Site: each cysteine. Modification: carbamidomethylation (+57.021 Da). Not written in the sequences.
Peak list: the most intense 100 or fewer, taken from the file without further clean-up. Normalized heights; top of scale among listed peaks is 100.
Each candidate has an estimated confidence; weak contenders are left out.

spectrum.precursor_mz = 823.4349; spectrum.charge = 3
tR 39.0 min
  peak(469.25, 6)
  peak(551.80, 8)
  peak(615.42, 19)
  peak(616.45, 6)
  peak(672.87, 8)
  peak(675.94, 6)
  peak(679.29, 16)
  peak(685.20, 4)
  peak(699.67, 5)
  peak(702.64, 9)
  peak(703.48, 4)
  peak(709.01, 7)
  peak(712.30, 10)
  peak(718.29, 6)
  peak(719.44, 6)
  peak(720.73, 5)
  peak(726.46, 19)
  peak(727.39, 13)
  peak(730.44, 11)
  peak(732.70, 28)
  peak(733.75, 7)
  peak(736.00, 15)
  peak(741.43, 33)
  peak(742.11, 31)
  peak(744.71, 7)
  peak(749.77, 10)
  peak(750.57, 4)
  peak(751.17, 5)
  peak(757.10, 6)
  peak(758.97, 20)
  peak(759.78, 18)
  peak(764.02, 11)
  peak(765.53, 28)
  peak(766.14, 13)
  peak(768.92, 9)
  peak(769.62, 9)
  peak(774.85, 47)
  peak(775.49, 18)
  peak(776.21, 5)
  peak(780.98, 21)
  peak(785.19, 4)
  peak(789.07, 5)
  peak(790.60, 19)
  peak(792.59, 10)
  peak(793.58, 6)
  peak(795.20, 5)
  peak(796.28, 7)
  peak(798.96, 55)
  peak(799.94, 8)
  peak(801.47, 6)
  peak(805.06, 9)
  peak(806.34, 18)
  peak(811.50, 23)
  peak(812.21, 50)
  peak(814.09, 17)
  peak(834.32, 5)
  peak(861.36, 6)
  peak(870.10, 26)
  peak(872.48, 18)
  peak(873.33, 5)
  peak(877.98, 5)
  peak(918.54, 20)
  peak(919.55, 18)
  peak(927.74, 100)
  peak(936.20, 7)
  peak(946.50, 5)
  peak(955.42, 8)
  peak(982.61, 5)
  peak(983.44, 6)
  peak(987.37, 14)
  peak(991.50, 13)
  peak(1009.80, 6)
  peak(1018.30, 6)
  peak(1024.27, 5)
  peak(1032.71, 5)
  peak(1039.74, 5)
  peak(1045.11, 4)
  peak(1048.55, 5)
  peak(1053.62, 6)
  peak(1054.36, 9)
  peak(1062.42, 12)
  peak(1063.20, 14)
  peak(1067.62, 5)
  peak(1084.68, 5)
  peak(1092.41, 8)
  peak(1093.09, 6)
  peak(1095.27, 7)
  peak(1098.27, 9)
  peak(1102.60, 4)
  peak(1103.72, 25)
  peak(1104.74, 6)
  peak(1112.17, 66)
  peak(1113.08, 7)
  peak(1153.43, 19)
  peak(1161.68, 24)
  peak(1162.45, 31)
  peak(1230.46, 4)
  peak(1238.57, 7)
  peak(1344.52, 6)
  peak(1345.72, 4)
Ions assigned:
615.42 y6
730.44 y7 +D
801.47 y8 +A
872.48 y9 +A
987.37 y10 +D
1238.57 y12 +NH
1092.41 y20²⁺
780.98 y21³⁺ +R
792.59 b7
955.42 b8 +Y
1102.60 b9 +F
672.87 b11²⁺ +QN
741.43 b12²⁺ +H
798.96 b13²⁺ +D
870.10 b15²⁺ +AA
927.74 b16²⁺ +D
991.50 b17²⁺ +K
1062.42 b19²⁺ +AA
1112.17 b20²⁺ +V
774.85 b21³⁺ +V
918.54 b16-H2O²⁺
1161.68 b21²⁺ or y21-H2O²⁺
616.45 y6 iso1
793.58 b7 iso1
873.33 y9 iso1
Top candidate: KRGFGFVYFQNHDAADKAAVVK (confidence 0.99)
Modified residues: none
Formula: C114H170N32O30
Calculated monoisotopic mass: 2467.2761 Da
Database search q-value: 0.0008
From protein: Heterogeneous nuclear ribonucleoprotein A0 (HNRNPA0, Q13151)
Location: 138-159
Protein's organism: Homo sapiens
Order not shown by the fragments: G3-V7

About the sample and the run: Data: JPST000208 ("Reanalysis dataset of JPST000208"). Sample origin: Homo sapiens. Conditions of this sample: material: cultured cells; health: colorectal cancer; mixed cell lines: SW480 (non-metastatic) and SW620 (metastatic). The protease here was trypsin. Note that the instrument was LTQ Orbitrap Velos. Expect fragment mass errors of up to 0.5 m/z.